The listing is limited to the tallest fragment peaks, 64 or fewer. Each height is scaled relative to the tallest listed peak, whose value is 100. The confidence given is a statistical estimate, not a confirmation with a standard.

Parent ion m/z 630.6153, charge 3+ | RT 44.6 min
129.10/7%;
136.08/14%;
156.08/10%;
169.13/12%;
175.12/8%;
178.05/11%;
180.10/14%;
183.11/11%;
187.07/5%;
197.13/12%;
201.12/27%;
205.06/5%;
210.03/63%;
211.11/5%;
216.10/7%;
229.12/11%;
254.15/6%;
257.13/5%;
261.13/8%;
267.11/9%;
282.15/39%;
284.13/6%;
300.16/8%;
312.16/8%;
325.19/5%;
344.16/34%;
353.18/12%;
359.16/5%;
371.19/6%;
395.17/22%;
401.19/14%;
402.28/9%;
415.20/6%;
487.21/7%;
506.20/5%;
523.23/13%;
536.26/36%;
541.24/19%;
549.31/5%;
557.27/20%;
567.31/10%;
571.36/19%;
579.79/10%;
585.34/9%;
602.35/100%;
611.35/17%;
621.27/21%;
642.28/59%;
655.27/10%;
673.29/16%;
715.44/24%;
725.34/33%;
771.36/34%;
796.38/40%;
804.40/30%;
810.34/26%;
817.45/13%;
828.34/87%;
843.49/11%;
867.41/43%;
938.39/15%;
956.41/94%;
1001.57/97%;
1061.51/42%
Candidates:
1. EVAAPVM(+15.99)GYGAGETEQQH, 0.99
Molecular formula: C79H120N22O30S; Calculated mass: 1888.8261 Da; Bond coverage: 11 of 17; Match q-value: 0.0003; From protein: Glycosyltransferase subfamily 4-like N-terminal domain-containing protein (CHLRE_12g516550v5, A0A2K3D3T2); Taxon: Chlamydomonas reinhardtii; Measured neutral mass: 1888.824 Da
Assigned peaks:
m/z 136.08: imm Y
m/z 156.08: y(1)
m/z 201.12: a(2)
m/z 211.11: b(2)-H2O
m/z 229.12: b(2)
m/z 267.11: y(2)-NH3
m/z 282.15: b(3)-H2O
m/z 284.13: y(2)
m/z 300.16: b(3)
m/z 344.16: int. PVM(+15.99)
m/z 353.18: b(4)-H2O
m/z 359.16: int. TEQ
m/z 371.19: b(4)
m/z 395.17: y(3)-NH3
m/z 401.19: int. PVM(+15.99)G
m/z 415.20: int. APVM(+15.99)
m/z 487.21: int. TEQQ
m/z 523.23: y(4)-H2O
m/z 541.24: y(4)
m/z 549.31: b(6)-H2O
m/z 567.31: b(6)
m/z 621.27: int. PVM(+15.99)GYG
m/z 642.28: y(5)
m/z 771.36: b(8)
m/z 810.34: y(7)-H2O
m/z 828.34: y(7)
m/z 938.39: y(9)-H2O
m/z 956.41: y(9)

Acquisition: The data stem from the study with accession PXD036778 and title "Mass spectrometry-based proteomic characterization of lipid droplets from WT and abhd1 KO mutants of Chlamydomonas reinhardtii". Sample species: Chlamydomonas reinhardtii. Recorded for this sample: material: isolated lipid droplets; treatment: nitrogen starvation; genotype: abhd1-1 knockout. Proteolysis was carried out with trypsin. Instrument | Q Exactive HF.